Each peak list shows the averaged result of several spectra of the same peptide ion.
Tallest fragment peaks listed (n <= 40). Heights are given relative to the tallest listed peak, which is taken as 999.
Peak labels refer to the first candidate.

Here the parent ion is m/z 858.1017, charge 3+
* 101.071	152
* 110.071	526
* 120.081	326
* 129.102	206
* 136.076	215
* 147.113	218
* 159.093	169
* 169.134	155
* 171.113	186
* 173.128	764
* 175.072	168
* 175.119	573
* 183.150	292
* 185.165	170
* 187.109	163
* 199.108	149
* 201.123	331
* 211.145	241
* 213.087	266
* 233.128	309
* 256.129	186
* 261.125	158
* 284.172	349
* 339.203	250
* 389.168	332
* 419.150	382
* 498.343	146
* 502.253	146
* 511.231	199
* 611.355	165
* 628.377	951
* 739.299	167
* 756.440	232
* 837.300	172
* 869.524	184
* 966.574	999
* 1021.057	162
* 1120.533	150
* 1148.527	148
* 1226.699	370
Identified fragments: 147.113: y1 +K | 284.172: y2 +H | 175.072: b2 +SS | 389.168: b4 +VD | 502.253: b5 +I | 129.102: y1-H2O | 256.129: b3-H2O | 110.071: imm H | 159.093: imm W
Top hit: SSVDILVPDLPESVADATVATWHK, carrying a sodium ion in place of a proton (+21.982 Da) at an undetermined site
Assignment confidence: tentative, 60%
Lower-ranked matches: nothing close

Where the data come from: The sample under study is from Escherichia coli. Note that fragmentation was by HCD.